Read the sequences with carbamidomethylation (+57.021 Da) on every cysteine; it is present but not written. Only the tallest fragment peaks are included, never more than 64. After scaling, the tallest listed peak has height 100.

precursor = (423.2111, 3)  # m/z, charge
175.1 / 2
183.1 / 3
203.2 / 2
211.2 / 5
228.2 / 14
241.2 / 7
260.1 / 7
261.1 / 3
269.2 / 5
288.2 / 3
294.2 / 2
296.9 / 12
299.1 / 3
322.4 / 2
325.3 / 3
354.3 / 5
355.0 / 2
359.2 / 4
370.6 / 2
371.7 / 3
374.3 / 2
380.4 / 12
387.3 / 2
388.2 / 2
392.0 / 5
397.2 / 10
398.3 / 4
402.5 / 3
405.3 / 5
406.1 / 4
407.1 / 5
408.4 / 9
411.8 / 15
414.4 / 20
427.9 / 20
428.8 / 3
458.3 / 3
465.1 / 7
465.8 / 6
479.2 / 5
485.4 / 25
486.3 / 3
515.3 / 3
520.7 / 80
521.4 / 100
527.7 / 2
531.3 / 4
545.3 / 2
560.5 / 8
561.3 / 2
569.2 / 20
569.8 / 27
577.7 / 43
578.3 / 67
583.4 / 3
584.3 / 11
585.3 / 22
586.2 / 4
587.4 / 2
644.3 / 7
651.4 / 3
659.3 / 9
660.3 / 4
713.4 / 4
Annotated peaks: 175.1 y1+ +R; 296.9 y4++ +NFR; 427.9 y6++ +FD; 485.4 y7++ +D; 520.7 y8++ +A; 577.7 y9++ +N; 228.2 b2+ +LN; 299.1 b3+ +A; 414.4 b4+ +D; 561.3 b5+ +F; 397.2 b4-NH3+
Proposed sequence: LNADFDNFRR [99%]
Elemental formula: C55H82N18O17
Error: +0.7 ppm
Explained intensity: 34%
Bond coverage: 7 of 9
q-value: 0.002
Protein: GrpE protein homolog (CGE1, Q945T1)
Measured neutral mass: 1266.611 Da
Order not fixed by the main ion series: N7-R9

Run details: Sampled organism(s): Chlamydomonas reinhardtii. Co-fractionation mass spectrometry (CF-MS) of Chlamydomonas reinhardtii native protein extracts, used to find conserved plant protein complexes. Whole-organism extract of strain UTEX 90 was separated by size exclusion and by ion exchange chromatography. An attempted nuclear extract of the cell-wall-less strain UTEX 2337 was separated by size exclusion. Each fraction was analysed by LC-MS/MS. Sample details: run type: fraction series; material: whole cells; fraction: 50. The digesting enzyme was trypsin. Note that fragmentation was by CID. Fragment tolerance: 0.5 m/z.